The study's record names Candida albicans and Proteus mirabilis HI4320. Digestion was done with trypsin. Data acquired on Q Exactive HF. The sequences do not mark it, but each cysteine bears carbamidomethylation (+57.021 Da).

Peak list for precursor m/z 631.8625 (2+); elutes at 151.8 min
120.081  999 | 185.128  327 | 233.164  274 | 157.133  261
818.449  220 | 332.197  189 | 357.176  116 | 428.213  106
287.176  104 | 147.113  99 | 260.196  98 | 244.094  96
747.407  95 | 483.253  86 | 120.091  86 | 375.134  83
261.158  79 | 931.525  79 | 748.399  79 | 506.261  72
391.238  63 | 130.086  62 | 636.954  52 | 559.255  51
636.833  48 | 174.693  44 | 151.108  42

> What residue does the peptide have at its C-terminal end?
K, that is, lysine.

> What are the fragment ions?
147.113 is y1+ +K | 260.196 is y2+ +I | 391.238 is y3+ +M | 506.261 is y4+ +D | 747.407 is y6+ +LQ | 818.449 is y7+ +A | 931.525 is y8+ +I | 185.128 is b2+ +LA | 332.197 is b3+ +F | 130.086 is y1-NH3+ | 157.133 is a2+ | 233.164 is int(FI-CO) | 244.094 is int(QD) | 261.158 is int(FI) | 357.176 is int(LQD) | 375.134 is int(QDM) | 428.213 is int(ALQD) | 120.081 is imm(F)

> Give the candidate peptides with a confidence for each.
LAFIALQDMIK
P(correct): 99%
Other contenders: nothing close

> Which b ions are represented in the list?
b2 and b3.

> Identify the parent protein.
Universal stress protein (PMI1954, B4F0H2, Proteus mirabilis), residues 68 to 78.

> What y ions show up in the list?
y1, y2, y3, y4, y6, y7 and y8.

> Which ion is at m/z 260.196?
mz=260.196; ion=y2+; description=the last 2 residues (IK), charge 1+